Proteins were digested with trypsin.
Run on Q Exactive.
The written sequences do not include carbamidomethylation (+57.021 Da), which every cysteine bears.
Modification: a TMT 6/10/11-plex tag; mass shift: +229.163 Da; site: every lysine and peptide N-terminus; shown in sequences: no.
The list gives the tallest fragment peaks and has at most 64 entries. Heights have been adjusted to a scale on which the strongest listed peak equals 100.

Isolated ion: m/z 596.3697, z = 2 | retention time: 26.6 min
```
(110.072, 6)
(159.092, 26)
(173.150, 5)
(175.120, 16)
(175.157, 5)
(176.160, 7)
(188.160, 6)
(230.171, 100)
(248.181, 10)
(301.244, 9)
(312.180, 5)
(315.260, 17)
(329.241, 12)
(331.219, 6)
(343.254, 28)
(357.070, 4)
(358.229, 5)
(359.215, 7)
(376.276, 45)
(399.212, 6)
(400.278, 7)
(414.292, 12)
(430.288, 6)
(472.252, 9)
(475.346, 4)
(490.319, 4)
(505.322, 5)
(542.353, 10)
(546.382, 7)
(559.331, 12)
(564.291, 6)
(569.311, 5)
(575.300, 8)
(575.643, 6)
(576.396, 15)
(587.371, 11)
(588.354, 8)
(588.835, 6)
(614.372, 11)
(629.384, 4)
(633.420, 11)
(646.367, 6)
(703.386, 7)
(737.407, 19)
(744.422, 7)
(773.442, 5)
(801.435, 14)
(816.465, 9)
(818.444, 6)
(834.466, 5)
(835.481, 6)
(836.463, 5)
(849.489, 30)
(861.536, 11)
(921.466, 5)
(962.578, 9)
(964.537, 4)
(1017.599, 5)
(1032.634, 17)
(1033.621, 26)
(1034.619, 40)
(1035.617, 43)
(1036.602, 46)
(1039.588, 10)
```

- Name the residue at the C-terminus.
  Lysine, symbol K.

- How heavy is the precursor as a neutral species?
  In daltons, 1190.725, from (m/z − 1.00728) × 2.

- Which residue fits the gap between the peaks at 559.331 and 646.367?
  The distance between the peaks is 87.036, which fits the residue mass of serine (S), 87.032.

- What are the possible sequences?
  ISESGIK - 95%

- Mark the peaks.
  230.171 = whole tag, 315.260 = a1, 343.254 = b1, 376.276 = y1, 430.288 = b2, 546.382 = y3, 559.331 = b3, 587.371 = precursor-H2O^2+, 633.420 = y4, 646.367 = b4, 703.386 = b5, 816.465 = b6, 849.489 = y6

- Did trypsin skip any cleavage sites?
  No site was missed.

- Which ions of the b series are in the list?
  b1, b2, b3, b4, b5 and b6.

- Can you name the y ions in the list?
  y1, y3, y4 and y6.